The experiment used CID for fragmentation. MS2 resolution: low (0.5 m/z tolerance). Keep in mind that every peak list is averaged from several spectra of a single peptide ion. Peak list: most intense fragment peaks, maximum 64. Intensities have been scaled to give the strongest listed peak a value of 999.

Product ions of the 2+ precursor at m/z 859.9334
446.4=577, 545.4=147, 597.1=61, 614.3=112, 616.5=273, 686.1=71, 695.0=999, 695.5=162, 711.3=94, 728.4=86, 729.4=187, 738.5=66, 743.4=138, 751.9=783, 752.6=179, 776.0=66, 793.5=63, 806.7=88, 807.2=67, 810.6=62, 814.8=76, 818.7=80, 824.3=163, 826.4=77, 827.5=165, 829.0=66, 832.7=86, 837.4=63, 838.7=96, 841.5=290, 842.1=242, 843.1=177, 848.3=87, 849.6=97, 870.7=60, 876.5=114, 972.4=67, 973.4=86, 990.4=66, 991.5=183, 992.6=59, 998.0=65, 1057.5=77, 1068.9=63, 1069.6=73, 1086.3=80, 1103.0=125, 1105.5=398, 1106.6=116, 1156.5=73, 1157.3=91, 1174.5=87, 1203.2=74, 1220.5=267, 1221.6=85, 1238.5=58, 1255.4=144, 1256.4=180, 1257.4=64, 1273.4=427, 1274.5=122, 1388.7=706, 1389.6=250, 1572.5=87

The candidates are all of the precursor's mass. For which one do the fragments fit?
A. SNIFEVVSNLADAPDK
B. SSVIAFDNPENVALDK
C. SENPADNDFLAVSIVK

C
Per candidate, the matched b and y ions number 9 for A, 5 for B and 19 for C.

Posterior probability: 99%
Peaks accounted for:
y4 446.4
y5 545.4
y6 616.5
y7 729.4
y8 876.5
y9 991.5
y10 1105.5
y11 1220.5
y13 1388.7
y13 2+ 695.0
y14 2+ 751.9
b6 614.3
b7 728.4
b9 990.4
b11 1174.5
b12 1273.4
b15 1572.5
b6-NH3 597.1
b8-NH3 826.4
b9-H2O 972.4
b10-NH3 1086.3
b11-H2O 1156.5
b11-NH3 1157.3
b12-H2O 1255.4
b12-NH3 1256.4
b7-NH3 or y7-H2O 711.3
y9-H2O or b9-NH3 973.4
y9 13C 992.6
y10 13C 1106.6
y11 13C 1221.6
b12-NH3 13C 1257.4
b12 13C 1274.5
y13 13C 1389.6